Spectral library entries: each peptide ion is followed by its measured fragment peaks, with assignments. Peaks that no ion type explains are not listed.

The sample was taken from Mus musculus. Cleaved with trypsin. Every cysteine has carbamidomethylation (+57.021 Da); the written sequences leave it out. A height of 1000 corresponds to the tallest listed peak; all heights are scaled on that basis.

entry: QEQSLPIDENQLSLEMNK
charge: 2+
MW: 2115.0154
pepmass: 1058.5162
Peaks
• 101.071, 235 a1
• 129.102, 105 y1-H2O
• 240.097, 188 b2-H2O
• 241.081, 168 b2-NH3
• 258.108, 303 b2
• 261.155, 175 y2
• 326.171, 124 int. PID
• 368.156, 182 b3-H2O
• 369.140, 343 b3-NH3
• 386.167, 265 b3
• 392.196, 154 y3
• 455.186, 316 b4-H2O
• 456.172, 272 b4-NH3
• 473.197, 185 b4
• 521.239, 176 y4
• 558.288, 113 a5
• 568.272, 272 b5-H2O
• 586.280, 159 b5
• 634.323, 122 y5
• 697.313, 127 int. PIDENQ
• 721.354, 325 y6
• 834.438, 148 y7
• 1050.007, 139 parent-NH3²⁺
• 1076.542, 102 y9
• 1205.580, 105 y10
• 1320.607, 169 y11
• 1513.728, 110 y13-NH3
• 1530.750, 883 y13
• 1531.746, 1000 y13 iso1
$$$$
Est. probability: 0.99

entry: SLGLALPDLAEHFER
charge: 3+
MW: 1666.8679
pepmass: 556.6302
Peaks
• 110.071, 37 imm(H)
• 120.081, 56 imm(F)
• 143.118, 119 int. LG-CO
• 157.133, 99 int. LA-CO
• 171.113, 247 int. LG
• 173.128, 1000 a2
• 175.119, 68 y1
• 185.091, 37 int. PD-CO
• 185.128, 48 int. LA
• 201.123, 271 b2
• 213.087, 159 int. PD
• 240.133, 20 b3-H2O
• 242.149, 425 int. GLA
• 258.144, 217 b3
• 304.160, 30 y2
• 326.170, 87 int. LPD
• 355.233, 21 int. LGLA
• 394.685, 28 y6²⁺
• 397.206, 26 int. ALPD
• 451.229, 130 y3
• 508.741, 33 y8²⁺
• 548.267, 29 y9-H2O²⁺
• 548.760, 22 y9-NH3²⁺
• 588.288, 135 y4
• 613.813, 49 y10²⁺
• 649.330, 23 y11²⁺
• 717.333, 108 y5
• 788.368, 156 y6
• 901.452, 157 y7
• 1016.476, 113 y8
• 1113.529, 552 y9
• 1226.612, 23 y10
$$$$
Est. probability: 0.99

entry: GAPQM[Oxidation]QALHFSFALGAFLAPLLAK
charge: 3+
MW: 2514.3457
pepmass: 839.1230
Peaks
• 101.071, 125 a2
• 110.071, 225 imm(H)
• 120.081, 596 imm(F)
• 129.066, 96 b2
• 129.102, 176 y1-H2O
• 147.112, 132 y1
• 201.123, 125 y2-NH3
• 211.144, 163 int. PL
• 218.150, 187 y2
• 226.118, 406 b3
• 324.228, 164 int. PLL
• 331.235, 147 y3
• 395.263, 169 int. LAPL
• 501.213, 129 b5
• 541.370, 1000 y5
• 612.406, 542 y6
• 666.315, 129 b12²⁺
• 685.333, 168 int. PQM[Oxidation]QAL
• 701.830, 98 b13²⁺
• 725.490, 347 y7
• 758.374, 179 b14²⁺
• 822.396, 134 b16²⁺
• 872.561, 393 y8
• 943.600, 189 y9
• 1000.618, 849 y10
• 1113.708, 221 y11
$$$$
Est. probability: 0.99

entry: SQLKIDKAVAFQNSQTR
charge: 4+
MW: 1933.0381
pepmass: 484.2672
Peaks
• 101.071, 317 imm(Q)
• 120.081, 1000 imm(F)
• 143.118, 249 int. AV-CO
• 158.092, 96 y1-NH3
• 171.113, 135 int. AV
• 175.119, 387 y1
• 216.098, 614 b2
• 276.167, 298 y2
• 329.184, 123 b3
• 387.196, 121 y3-NH3
• 401.232, 213 b11³⁺
• 404.225, 308 y3
• 491.257, 363 y4
• 588.273, 211 y5-NH3
• 605.299, 475 y5
• 716.328, 134 y6-NH3
$$$$
Est. probability: 0.99

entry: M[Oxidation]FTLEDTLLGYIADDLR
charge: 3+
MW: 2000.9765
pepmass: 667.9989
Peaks
• 120.081, 85 imm(F)
• 136.076, 842 imm(Y)
• 158.092, 40 y1-NH3
• 175.119, 147 y1
• 193.097, 116 int. GY-CO
• 215.139, 36 int. TL
• 221.092, 59 int. GY
• 267.116, 70 a2
• 271.175, 46 y2-NH3
• 288.202, 911 y2
• 295.111, 130 b2
• 302.099, 45 int. ADD
• 334.175, 81 int. LGY
• 378.147, 104 b3-H2O
• 396.157, 93 b3
• 403.229, 193 y3
• 459.207, 44 int. TLED
• 491.232, 94 b4-H2O
• 509.243, 52 b4
• 518.256, 205 y4
• 589.293, 852 y5
• 638.284, 108 b5
• 702.377, 525 y6
• 753.308, 91 b6
• 836.346, 202 b7-H2O
• 854.358, 192 b7
• 865.439, 278 y7
• 903.443, 40 b8-CH4SO
• 922.461, 1000 y8
• 949.432, 134 b8-H2O
• 967.439, 107 b8
• 1035.542, 210 y9
• 1119.537, 40 b10-H2O
• 1137.539, 40 b10
$$$$
Est. probability: 0.99